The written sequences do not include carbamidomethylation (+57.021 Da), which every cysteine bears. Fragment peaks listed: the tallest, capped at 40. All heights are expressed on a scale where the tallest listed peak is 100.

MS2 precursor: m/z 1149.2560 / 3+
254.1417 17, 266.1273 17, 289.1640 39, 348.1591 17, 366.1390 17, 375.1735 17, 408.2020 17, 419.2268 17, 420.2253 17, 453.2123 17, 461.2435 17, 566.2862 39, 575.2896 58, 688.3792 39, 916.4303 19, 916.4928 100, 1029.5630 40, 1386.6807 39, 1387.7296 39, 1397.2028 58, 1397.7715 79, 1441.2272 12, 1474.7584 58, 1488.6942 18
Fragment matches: y3 289.1640; b4 419.2268; b5 566.2862; y7 575.2896; y8 688.3792; y10 916.4928; y11 1029.5630; b14-H2O 1386.6807; y14 1387.7296; y28^2 1397.2028; y15 1474.7584
Leading candidate: TGFLFSPPSGGDKLPDIELSQETLDLIASGAGGR
Posterior probability: 90%
Modifications: none
Chemical formula: C152H241N39O52
Monoisotopic mass: 3444.7413 Da
Precursor error: +1.4 ppm
Intensity explained: 65%
Neutral mass: 3444.746 Da
Order not fixed by the main ion series: T1-L4, P7-L19, Q21-T23, D25-L26, A28-A31, G32-R34

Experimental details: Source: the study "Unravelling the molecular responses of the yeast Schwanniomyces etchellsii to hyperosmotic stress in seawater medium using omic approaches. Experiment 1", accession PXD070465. Conditions of this sample: organism: Schwanniomyces etchellsii; strain: CECT 11406; material: yeast cells. The proteins had been digested by trypsin. Tandem mass spectra were obtained on TripleTOF 6600+.